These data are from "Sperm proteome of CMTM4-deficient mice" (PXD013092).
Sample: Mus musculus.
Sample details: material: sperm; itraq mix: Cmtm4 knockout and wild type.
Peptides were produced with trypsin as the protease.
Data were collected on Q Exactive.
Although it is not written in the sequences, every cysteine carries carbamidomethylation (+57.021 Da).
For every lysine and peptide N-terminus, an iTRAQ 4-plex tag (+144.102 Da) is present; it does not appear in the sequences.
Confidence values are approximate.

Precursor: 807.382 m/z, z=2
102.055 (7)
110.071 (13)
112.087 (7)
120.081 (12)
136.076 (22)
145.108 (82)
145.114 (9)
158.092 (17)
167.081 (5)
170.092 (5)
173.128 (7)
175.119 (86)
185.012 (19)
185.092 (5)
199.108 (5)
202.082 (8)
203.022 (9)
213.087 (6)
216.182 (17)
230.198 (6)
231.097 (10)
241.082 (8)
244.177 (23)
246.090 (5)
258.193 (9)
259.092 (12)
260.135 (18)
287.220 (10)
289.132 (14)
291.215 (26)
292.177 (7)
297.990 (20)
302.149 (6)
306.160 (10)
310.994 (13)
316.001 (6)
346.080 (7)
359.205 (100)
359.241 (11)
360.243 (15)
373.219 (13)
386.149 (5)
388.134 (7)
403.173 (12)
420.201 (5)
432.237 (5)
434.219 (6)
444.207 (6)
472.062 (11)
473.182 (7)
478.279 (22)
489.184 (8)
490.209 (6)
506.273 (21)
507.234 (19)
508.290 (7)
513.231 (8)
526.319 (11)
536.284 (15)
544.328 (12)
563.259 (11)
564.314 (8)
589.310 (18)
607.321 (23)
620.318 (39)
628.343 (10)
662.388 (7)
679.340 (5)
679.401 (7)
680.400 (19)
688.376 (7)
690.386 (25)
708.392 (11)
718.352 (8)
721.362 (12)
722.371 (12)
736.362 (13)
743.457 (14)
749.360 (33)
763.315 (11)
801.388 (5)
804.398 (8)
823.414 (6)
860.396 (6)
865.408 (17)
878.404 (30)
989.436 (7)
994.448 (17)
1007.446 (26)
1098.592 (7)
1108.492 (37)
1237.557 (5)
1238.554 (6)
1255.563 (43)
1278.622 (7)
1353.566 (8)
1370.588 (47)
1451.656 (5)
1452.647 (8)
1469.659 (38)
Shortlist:
#1 VDFTEEEISNMR [99%]
Mods: only the fixed ones
Chemical formula: C65[13C]3H108N17[15N]O25S
Monoisotopic mass: 1612.7525 Da
Bonds covered: 11 of 11
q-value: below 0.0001
From protein: Ras GTPase-activating-like protein IQGAP2 (Iqgap2, Q3UQ44)
Residues: 172-183
Order not shown by the fragments: none
Marked peaks: imm E (102.06), imm R-NH3 (112.09), imm F (120.08), cleaved tag (145.11), y(1)-NH3 (158.09), y(1) (175.12), internal SN (202.08), internal TE-H2O (213.09), a(1) (216.18), internal TE (231.10), internal EE-H2O (241.08), b(1) (244.18), internal NM (246.09), internal EE (259.09), y(2)-NH3 (289.13), y(2) (306.16), b(2) (359.21), internal EEE (388.13), y(3)-NH3 (403.17), y(3) (420.20), internal EISN (444.21), a(3) (478.28), internal TEEE (489.18), y(4)-NH3 (490.21), b(3) (506.27), y(4) (507.23), b(4)-H2O (589.31), b(4) (607.32), y(5) (620.32), b(5)-H2O (718.35), b(5) (736.36), y(6) (749.36), y(7)-H2O (860.40), b(6) (865.41), y(7) (878.40), y(8)-H2O (989.44), b(7) (994.45), y(8) (1007.45), y(9) (1108.49), y(10)-H2O (1237.56), y(10)-H2O 13C (1238.55), y(10) (1255.56), y(11)-NH3 (1353.57), y(11) (1370.59)